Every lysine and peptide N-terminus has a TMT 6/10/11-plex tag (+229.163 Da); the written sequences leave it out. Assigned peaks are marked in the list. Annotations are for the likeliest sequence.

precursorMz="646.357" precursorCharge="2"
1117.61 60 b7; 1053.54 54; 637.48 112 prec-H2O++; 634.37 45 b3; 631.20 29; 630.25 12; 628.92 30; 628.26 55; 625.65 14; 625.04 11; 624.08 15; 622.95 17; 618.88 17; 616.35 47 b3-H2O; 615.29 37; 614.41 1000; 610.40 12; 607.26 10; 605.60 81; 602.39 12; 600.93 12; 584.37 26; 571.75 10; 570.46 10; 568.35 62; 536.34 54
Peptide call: M(ox)QEEVVRR - good
Mods: oxidation on M1 | Molecular formula: C50[13C]4H95N16[15N]O17S | Backbone bonds with an ion: 2 of 7 | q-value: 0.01 | Source protein: Plectin (PLEC, Q15149) | Residues: 1534-1541 | Species: Homo sapiens | Measured neutral mass: 1290.699 Da | Order not fixed by the main ion series: M1-E3, E4-R7

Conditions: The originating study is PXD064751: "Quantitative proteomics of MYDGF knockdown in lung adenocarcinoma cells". Source organism: Homo sapiens. Protein digestion was performed with trypsin. Which instrument and fragmentation? Orbitrap Fusion Lumos and CID. The fragment scans are low resolution (about ±0.5 m/z).